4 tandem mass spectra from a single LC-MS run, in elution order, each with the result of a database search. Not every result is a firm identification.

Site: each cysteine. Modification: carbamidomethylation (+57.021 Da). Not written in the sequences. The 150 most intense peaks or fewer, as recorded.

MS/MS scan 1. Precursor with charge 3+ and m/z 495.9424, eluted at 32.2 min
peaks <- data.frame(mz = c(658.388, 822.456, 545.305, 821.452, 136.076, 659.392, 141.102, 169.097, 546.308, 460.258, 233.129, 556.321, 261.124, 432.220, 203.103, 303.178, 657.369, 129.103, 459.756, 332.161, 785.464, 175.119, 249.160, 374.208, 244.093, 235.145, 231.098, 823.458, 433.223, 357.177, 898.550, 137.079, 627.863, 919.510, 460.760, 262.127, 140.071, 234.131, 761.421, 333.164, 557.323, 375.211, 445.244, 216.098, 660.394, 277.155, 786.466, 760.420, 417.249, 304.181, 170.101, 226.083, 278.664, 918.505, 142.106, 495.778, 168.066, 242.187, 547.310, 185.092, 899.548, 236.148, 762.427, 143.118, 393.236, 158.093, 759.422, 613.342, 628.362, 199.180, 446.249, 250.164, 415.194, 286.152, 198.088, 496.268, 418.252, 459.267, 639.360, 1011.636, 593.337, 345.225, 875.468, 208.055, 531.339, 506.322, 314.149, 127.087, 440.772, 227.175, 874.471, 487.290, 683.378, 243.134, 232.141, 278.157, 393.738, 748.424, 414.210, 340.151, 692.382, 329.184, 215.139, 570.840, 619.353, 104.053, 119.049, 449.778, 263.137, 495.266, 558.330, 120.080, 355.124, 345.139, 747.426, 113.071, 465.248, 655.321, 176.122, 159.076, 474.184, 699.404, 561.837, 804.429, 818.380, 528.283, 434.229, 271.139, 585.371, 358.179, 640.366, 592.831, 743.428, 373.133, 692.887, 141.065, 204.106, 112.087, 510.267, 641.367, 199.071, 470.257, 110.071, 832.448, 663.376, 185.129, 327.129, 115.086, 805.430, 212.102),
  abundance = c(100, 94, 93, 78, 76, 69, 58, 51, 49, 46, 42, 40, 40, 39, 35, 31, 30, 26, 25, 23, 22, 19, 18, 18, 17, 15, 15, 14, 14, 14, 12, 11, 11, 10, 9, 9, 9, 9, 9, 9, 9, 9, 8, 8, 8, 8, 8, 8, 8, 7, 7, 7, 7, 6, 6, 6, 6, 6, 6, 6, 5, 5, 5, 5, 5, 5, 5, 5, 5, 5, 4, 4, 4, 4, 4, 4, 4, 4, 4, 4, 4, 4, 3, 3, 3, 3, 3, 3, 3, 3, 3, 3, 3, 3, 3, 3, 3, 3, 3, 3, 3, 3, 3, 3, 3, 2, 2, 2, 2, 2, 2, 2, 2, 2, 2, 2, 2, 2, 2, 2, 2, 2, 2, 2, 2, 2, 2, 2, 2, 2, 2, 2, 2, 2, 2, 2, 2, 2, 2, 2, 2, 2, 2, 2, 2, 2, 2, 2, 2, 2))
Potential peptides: no confident match
Neutral mass: 1484.805 Da

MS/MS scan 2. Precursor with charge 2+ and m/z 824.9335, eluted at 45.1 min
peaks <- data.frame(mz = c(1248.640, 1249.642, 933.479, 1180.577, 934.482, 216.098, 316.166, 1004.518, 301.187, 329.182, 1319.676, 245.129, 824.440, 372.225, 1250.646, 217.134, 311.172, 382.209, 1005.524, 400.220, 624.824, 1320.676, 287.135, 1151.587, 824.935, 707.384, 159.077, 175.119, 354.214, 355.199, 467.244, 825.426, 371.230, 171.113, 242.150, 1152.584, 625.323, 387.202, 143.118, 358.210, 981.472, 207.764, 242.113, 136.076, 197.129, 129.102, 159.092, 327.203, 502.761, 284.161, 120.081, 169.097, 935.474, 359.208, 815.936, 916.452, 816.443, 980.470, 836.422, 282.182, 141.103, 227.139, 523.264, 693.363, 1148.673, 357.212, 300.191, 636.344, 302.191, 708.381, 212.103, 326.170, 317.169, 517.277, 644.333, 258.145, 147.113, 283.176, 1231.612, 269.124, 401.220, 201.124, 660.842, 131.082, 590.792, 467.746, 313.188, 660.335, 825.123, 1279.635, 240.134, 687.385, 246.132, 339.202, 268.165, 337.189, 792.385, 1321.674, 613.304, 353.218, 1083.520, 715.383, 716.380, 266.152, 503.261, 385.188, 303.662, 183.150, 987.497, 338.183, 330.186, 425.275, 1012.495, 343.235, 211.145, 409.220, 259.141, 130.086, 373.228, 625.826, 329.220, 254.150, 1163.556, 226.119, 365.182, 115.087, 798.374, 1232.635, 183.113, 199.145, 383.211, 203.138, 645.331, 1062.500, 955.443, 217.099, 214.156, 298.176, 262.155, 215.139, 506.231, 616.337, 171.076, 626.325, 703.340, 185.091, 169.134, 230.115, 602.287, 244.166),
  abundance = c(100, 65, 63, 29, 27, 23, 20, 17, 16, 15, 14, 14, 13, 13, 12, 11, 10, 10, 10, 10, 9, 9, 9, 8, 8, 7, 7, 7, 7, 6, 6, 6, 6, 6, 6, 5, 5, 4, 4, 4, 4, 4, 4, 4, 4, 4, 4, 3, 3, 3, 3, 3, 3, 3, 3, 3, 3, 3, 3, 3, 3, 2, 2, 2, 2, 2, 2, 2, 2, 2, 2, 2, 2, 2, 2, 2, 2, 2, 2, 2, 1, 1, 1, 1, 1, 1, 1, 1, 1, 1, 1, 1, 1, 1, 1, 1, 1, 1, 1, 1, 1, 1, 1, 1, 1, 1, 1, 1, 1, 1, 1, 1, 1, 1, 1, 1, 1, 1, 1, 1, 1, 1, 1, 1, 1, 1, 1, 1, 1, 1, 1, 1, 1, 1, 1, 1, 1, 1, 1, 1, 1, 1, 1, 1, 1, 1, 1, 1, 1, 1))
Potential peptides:
- SAGLAPFAPEALDAYR (prob. 50%)
- other (prob. 50%)
Neutral mass: 1647.852 Da
Ion assignments: 175.119 is y1 | 338.183 is y2 | 409.220 is y3 | 660.842 is y12++ | 159.077 is b2 | 216.098 is b3 | 329.182 is b4 | 400.220 is b5 | 644.333 is b7 | 715.383 is b8 | 506.231 is y4-H2O | 916.452 is y8-H2O | 987.497 is y9-H2O | 1231.612 is y11-H2O | 311.172 is b4-H2O | 382.209 is b5-H2O | 131.082 is a2 | 301.187 is a4 | 372.225 is a5 | 687.385 is a8 | 120.081 is immonium F | 136.076 is immonium Y | 217.099 is b3 M+1 | 302.191 is a4 M+1 | 330.186 is b4 M+1 | 373.228 is a5 M+1 | 383.211 is b5-H2O M+1 | 401.220 is b5 M+1 | 645.331 is b7 M+1

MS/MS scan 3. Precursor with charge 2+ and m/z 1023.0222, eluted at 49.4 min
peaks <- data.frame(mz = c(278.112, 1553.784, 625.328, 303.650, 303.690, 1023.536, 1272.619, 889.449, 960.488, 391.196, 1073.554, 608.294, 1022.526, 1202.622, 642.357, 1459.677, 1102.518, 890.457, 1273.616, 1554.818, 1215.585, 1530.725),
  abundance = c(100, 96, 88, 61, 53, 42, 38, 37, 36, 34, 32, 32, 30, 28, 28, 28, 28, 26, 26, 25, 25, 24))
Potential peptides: no confident match
Neutral mass: 2044.030 Da

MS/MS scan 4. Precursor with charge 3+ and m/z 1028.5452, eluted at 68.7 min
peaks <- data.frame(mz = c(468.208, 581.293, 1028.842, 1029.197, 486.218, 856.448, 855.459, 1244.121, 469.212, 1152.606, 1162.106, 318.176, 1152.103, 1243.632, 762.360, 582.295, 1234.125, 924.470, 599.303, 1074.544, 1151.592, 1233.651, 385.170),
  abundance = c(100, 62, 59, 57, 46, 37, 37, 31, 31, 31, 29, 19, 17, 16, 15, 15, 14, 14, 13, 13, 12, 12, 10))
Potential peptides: unknown
Neutral mass: 3082.614 Da

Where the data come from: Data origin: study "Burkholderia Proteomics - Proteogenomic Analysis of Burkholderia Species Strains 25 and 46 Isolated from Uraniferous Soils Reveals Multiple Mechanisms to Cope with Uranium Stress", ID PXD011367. The sample derives from Burkholderia sp. H5.7(2011). Cell pellets lysed in SDS buffer with freeze-thaw and bead beating; SDS-PAGE lanes cut into four sections, in-gel trypsin digestion; nanoLC C18 60 min gradient, Q Exactive HF data-dependent MS/MS; three technical replicates. The sample: strain: SRS-46; genome: SAMN08567954; material: cells; treatment: untreated (no uranium); dose: 0 µM uranium; time: 1 day; medium: 4 M medium with 0.04% yeast extract. Proteolysis: trypsin.